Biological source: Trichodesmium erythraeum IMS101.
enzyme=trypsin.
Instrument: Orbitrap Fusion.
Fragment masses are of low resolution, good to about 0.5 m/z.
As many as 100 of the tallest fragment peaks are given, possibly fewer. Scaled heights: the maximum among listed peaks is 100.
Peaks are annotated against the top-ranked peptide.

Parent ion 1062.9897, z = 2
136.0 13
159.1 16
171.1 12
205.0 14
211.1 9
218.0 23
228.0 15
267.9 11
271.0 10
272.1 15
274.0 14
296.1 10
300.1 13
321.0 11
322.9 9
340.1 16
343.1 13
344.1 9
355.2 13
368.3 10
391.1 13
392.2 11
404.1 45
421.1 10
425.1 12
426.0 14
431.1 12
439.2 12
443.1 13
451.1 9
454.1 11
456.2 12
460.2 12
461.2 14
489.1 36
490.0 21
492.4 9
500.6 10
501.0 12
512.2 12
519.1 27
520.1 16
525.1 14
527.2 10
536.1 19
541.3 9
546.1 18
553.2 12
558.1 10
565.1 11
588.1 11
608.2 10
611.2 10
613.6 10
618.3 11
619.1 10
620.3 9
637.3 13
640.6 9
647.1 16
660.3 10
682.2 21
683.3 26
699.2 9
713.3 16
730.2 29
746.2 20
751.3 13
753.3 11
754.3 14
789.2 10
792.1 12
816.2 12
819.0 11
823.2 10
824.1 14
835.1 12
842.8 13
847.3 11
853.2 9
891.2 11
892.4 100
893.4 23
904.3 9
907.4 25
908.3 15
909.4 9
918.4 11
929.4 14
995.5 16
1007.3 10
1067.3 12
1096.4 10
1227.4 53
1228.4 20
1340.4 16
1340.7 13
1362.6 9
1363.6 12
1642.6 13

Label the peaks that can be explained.
218.0  y2
404.1  y3
519.1  y4
682.2  y5
892.4  y7
1007.3  y8
1227.4  y10
1340.4  y11
425.1  b4
512.2  b5
340.1  a3
136.0  imm(Y)
159.1  imm(W)
893.4  y7 M+1
1228.4  y10 M+1

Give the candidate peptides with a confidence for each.
GYFGSSWLYGDPLYDWAK
Certainty: 0.99

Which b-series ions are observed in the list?
b4 and b5.

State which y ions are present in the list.
y2, y3, y4, y5, y7, y8, y10 and y11.

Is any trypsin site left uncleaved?
The peptide contains none.